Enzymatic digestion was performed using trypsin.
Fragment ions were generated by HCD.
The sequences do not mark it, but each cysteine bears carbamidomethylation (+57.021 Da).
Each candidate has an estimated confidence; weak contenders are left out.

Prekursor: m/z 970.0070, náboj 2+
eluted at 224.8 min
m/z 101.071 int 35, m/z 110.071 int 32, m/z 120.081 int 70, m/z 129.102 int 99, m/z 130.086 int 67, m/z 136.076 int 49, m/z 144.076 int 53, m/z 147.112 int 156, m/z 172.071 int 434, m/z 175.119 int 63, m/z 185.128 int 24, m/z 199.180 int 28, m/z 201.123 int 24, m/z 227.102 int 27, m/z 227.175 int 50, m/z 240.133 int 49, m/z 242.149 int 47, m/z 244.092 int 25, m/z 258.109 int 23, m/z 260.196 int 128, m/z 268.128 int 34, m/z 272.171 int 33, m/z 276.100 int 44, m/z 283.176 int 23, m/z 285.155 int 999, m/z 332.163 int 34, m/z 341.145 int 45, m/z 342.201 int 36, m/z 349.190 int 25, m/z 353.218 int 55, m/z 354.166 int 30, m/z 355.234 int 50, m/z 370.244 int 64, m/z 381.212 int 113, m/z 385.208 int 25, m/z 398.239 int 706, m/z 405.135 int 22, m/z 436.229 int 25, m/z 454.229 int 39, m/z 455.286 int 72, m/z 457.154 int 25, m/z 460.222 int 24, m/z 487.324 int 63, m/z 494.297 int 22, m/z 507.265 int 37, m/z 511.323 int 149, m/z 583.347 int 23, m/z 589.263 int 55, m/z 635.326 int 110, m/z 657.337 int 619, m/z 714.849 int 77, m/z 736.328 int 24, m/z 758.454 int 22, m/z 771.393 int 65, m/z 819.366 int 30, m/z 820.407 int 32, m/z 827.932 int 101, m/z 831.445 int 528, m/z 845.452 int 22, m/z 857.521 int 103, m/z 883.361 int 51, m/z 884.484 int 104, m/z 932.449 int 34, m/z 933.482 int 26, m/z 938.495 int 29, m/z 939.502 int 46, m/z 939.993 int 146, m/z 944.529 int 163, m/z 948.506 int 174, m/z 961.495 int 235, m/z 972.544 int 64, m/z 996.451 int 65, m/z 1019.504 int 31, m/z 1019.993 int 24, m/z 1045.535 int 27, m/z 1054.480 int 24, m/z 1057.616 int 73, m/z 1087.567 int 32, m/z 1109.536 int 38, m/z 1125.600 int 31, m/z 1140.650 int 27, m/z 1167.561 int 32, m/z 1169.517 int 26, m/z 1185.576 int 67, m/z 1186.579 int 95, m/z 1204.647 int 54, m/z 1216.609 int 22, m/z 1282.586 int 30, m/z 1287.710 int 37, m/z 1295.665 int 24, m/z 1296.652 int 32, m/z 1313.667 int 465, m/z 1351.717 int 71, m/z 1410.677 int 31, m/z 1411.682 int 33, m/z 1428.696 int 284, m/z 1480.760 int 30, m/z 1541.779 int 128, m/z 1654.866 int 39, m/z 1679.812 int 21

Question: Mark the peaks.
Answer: 147.112 y1; 260.196 y2; 487.324 y4; 758.454 y6; 857.521 y7; 972.544 y8; 1087.567 y9; 1216.609 y10; 1313.667 y11; 657.337 y11++; 1428.696 y12; 714.849 y12++; 1541.779 y13; 771.393 y13++; 1654.866 y14; 827.932 y14++; 884.484 y15++; 172.071 b1; 285.155 b2; 398.239 b3; 511.323 b4; 1679.812 b14; 129.102 y1-H2O; 130.086 y1-NH3; 1295.665 y11-H2O; 1296.652 y11-NH3; 1410.677 y12-H2O; 268.128 b2-NH3; 381.212 b3-NH3; 494.297 b4-NH3; 144.076 a1; 370.244 a3; 961.495 prec-NH3++; 199.180 LL-CO internal; 227.102 PE internal; 227.175 LL internal; 342.201 LID internal; 455.286 LLID internal; 457.154 DPED internal; 101.071 immonium Q; 1411.682 y12-H2O iso1

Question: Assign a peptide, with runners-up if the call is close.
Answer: [Carbamyl]-QLLIDPEDDVRDNILK
How sure: 99%

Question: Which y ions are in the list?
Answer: y1, y2, y4, y6, y7, y8, y9, y10, y11, y12, y13, y14 and y15.

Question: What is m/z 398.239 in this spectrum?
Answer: You are looking at b3 at m/z 398.239, which corresponds to the first 3 residues (QLL), charge 1+.